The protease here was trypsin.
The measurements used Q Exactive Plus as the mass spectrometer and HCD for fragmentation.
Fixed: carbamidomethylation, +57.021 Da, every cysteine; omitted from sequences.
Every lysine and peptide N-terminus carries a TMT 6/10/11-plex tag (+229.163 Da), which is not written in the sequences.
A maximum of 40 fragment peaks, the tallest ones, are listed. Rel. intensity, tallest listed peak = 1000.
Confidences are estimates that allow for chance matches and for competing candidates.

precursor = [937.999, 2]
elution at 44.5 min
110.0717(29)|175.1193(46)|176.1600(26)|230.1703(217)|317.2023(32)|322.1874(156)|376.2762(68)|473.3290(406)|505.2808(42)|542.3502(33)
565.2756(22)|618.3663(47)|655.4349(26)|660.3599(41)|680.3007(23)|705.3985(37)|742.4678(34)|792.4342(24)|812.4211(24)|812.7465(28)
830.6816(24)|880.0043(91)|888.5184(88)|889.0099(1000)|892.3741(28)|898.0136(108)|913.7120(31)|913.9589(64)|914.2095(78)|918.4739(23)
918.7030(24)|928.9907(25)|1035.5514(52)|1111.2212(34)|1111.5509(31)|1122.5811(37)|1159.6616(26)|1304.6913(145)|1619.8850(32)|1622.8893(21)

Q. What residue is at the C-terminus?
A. Lysine (K)

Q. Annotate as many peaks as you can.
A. y1 +K = 376.2762 | y2 +P = 473.3290 | b1 +S = 317.2023 | b3 +ST = 505.2808 | b4 +L = 618.3663 | b5 +S = 705.3985 | b6 +S = 792.4342 | b9 +GSV = 1035.5514 | b10 +S = 1122.5811 | y3-98 = 542.3502 | y4-98 = 655.4349 | y5-98 = 742.4678 | y10-98 = 1159.6616 | b8-18 = 918.4739 | b12-98 = 1304.6913 | parent-98^2+ = 889.0099 | parent-18^2+ = 928.9907 | cleaved tag = 230.1703

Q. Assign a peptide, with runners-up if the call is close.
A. SSTLSSGSVSLS(ph)PK, almost certain

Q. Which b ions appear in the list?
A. b1, b3, b4, b5, b6, b9 and b10.